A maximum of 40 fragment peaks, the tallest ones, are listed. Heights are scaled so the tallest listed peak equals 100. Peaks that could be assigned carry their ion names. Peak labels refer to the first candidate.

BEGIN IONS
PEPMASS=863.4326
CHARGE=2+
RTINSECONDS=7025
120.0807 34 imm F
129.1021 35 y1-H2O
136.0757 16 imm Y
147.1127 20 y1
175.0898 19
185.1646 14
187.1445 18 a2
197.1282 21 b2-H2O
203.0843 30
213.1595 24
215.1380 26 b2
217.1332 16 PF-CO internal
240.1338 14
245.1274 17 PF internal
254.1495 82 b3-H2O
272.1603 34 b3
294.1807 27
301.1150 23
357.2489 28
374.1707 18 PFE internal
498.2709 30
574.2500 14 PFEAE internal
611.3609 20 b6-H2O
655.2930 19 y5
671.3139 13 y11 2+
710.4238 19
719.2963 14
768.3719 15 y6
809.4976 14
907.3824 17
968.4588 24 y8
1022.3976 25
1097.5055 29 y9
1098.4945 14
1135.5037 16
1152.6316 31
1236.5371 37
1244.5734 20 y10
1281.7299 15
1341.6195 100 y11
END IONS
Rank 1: ITGLPFEAELYESEK
P(correct): 99%
Lower-ranked matches: none
Mods: none
Chemical formula: C79H120N16O27
Monoisotopic mass: 1724.8509 Da
Precursor mass error: -0.1 ppm
Cleavages seen: 9 of 14
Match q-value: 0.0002
Protein match: Proliferation-associated protein 2G4,Proliferation-associated protein A,Curved DNA-binding protein,ERBB-3 BINDING PROTEIN 1 (MEDL_14634, A0A8S3QZ18)
Precursor neutral mass: 1724.851 Da
Order not fixed by the main ion series: I1-T2, A8-E9, Y11-E14

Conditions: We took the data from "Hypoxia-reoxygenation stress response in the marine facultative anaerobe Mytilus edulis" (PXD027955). Derived from Mytilus edulis. The sample: material: digestive gland mitochondria; extract: phosphoprotein enrichment; treatment: hypoxia-reoxygenation (10 min anoxia, 15 min reoxygenation). Digestion was done with trypsin. The mass spectrometer used for acquisition was Q Exactive.